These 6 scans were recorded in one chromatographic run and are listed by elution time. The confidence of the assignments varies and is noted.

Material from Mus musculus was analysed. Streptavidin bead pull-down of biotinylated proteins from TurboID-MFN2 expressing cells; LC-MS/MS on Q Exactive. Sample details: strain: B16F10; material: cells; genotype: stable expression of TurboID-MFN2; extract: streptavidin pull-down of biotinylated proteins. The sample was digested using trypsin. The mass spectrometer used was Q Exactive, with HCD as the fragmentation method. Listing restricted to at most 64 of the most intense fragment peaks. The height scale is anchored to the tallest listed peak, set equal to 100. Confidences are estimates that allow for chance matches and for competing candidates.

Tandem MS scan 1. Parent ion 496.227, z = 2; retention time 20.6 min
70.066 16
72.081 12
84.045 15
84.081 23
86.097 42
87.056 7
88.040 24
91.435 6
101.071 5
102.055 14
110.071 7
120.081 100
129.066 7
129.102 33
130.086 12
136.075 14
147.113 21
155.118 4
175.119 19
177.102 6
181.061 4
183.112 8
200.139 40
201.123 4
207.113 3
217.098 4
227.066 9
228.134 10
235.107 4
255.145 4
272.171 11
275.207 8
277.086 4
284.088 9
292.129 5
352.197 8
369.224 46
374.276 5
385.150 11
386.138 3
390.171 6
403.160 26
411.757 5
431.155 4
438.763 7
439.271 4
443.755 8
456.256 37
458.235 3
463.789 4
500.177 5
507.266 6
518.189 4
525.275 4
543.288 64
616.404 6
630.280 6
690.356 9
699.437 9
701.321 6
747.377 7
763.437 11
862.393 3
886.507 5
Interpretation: EN[+0.9840]GFSSPPR (99%)
Elemental formula: C42H62N12O16
Residues the ladder does not order: E1-N2
Explained peaks: imm(P) (70.066) | imm(E-H2O) (84.045) | a1 (102.055) | imm(F) (120.081) | y1 (175.119) | FS-CO internal (207.113) | FS-H2O internal (217.098) | b2-H2O (227.066) | FS internal (235.107) | y2-NH3 (255.145) | y2 (272.171) | b3-H2O (284.088) | GFS internal (292.129) | y3-NH3 (352.197) | y3 (369.224) | b4-H2O (431.155) | y4 (456.256) | b5-H2O (518.189) | y5-H2O (525.275) | y5 (543.288) | y6 (690.356) | y7 (747.377)

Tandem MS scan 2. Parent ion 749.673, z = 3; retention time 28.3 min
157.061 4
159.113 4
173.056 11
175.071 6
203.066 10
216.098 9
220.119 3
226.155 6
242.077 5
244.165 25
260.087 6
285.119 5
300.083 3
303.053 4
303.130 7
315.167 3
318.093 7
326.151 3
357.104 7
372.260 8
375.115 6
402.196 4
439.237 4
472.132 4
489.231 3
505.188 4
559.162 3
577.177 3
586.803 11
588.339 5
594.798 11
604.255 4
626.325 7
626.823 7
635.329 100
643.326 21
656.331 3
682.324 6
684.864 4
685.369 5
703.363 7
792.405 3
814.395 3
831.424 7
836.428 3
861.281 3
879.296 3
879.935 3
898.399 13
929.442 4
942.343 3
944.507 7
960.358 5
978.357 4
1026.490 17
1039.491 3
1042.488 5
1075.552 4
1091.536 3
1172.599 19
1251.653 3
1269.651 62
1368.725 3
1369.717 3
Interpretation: GDSDN[+0.9840]SSSQVPPMLQDTDKPK (70%) or none of these (30%)
Explained peaks: SS-H2O internal (157.061) | b2 (173.056) | SS internal (175.071) | DS internal (203.066) | SQ internal (216.098) | y2-H2O (226.155) | b3-H2O (242.077) | y2 (244.165) | b3 (260.087) | SSQ-H2O internal (285.119) | DSD-H2O internal (300.083) | SSQ internal (303.130) | SQV internal (315.167) | DSD internal (318.093) | PPM internal (326.151) | b4-H2O (357.104) | y3 (372.260) | b4 (375.115) | SSQV internal (402.196) | PPML internal (439.237) | b5-H2O (472.132) | b6-H2O (559.162) | b6 (577.177) | y10++ (586.803) | y5 (588.339) | y11-H2O++ (626.325) | y11-NH3++ (626.823) | y11++ (635.329) | PPMLQD internal (682.324) | y12++ (684.864) | y12++ isotope (685.369) | y6 (703.363) | y14++ (792.405) | y7-NH3 (814.395) | y7 (831.424) | b9-H2O (861.281) | b9 (879.296) | y8 (944.507) | b10-H2O (960.358) | b10 (978.357) | y9 (1075.552) | y10 (1172.599) | y11-H2O (1251.653) | y11 (1269.651) | y12 (1368.725) | y12 isotope (1369.717)

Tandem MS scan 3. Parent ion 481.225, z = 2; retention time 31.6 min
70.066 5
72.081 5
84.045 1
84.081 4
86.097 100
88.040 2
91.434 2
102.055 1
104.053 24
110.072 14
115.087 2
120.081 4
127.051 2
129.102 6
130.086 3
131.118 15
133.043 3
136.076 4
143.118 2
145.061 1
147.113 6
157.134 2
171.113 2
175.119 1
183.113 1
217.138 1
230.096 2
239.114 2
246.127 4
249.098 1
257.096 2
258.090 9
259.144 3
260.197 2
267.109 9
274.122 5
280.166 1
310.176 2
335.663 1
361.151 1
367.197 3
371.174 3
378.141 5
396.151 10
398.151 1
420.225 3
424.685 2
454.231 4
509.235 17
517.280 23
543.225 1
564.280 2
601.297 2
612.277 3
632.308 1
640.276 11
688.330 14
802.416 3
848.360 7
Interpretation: LC[+57.0215]SFSGYK (99%)
Elemental formula: C43H64N10O13S
Residues the ladder does not order: none
Explained peaks: imm(K-NH3) (84.081) | imm(L/I) (86.097) | imm(F) (120.081) | SG-H2O internal (127.051) | y1-H2O (129.102) | y1-NH3 (130.086) | imm(C(cam)) (133.043) | imm(Y) (136.076) | SG internal (145.061) | y1 (147.113) | a2 (246.127) | b2 (274.122) | y2 (310.176) | y6-H2O++ (335.663) | b3 (361.151) | y3 (367.197) | y7++ (424.685) | y4 (454.231) | y5 (601.297) | y6 (688.330) | y7 (848.360)

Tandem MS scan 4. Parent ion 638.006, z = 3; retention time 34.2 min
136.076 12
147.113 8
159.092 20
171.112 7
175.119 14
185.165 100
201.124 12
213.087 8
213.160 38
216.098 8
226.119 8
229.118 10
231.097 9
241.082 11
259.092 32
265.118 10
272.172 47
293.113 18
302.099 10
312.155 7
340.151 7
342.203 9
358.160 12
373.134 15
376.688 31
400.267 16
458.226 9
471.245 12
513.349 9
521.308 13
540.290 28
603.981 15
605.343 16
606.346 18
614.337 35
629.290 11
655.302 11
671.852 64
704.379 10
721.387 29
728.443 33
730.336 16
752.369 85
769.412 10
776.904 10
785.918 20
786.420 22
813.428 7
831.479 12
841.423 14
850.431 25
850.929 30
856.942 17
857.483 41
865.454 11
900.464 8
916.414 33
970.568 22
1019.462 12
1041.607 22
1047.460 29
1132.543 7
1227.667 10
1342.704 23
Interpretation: LVEEVN[+0.9840]GEALESQLKPR (99%)
Elemental formula: C82H138N22O30
Residues the ladder does not order: L1-V2, G7-E8, S12-Q13
Explained peaks: y1 (175.119) | a2 (185.165) | VE-CO internal (201.124) | b2 (213.160) | SQ internal (216.098) | VE internal (229.118) | EE-CO internal (231.097) | EE-H2O internal (241.082) | EE internal (259.092) | y2 (272.172) | N[+0.9840]GE internal (302.099) | VEE-H2O internal (340.151) | b3 (342.203) | VEE internal (358.160) | N[+0.9840]GEA internal (373.134) | y3 (400.267) | LESQ internal (458.226) | b4 (471.245) | y4 (513.349) | y9++ (521.308) | y11++ (614.337) | y12++ (671.852) | y13++ (721.387) | y6 (728.443) | y14-H2O++ (776.904) | y15-H2O++ (841.423) | y15++ (850.431) | y15++ isotope (850.929) | y7 (857.483) | y8 (970.568) | y9 (1041.607) | y11 (1227.667) | y12 (1342.704)

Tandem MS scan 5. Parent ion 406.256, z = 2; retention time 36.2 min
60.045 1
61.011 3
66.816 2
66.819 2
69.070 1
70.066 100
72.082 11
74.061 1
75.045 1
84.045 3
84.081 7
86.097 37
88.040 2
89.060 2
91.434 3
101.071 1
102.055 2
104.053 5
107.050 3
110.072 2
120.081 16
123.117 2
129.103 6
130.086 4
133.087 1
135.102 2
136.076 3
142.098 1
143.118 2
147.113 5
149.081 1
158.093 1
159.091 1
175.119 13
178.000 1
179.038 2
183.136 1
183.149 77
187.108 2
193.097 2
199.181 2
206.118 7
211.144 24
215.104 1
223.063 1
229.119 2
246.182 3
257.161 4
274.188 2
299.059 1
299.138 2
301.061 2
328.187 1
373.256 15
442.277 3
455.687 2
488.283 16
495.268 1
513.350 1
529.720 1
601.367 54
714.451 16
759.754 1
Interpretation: PIIDVVR (99%)
Elemental formula: C37H66N10O10
Residues the ladder does not order: none
Explained peaks: imm(P) (70.066) | imm(V) (72.082) | imm(L/I) (86.097) | imm(D) (88.040) | y1-NH3 (158.093) | y1 (175.119) | a2 (183.149) | DV-CO internal (187.108) | b2 (211.144) | DV internal (215.104) | ID internal (229.119) | y2-NH3 (257.161) | y2 (274.188) | IDV internal (328.187) | y3 (373.256) | y4 (488.283) | y5 (601.367) | y6 (714.451)

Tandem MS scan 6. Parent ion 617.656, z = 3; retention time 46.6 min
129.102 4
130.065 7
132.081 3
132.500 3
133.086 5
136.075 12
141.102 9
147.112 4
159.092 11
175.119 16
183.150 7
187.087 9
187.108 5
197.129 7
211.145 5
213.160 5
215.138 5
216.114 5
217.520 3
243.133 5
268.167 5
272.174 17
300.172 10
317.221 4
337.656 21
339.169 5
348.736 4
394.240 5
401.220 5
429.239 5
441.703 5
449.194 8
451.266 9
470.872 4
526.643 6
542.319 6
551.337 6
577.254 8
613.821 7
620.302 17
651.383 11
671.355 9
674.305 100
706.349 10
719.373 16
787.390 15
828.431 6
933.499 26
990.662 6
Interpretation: VSVLELSSTFLPQC[+57.0215]NR isolated at M+1 (90%)
Elemental formula: C80H132N22O26S
Residues the ladder does not order: V1-S2, V3-F10, C14-N15
Explained peaks: y1 (175.119) | b2 (187.108) | b3-H2O (268.167) | y5++ (337.656) | SVLE internal (429.239) | y3 (449.194) | y4 (577.254) | y5 (674.305) | y6 (787.390)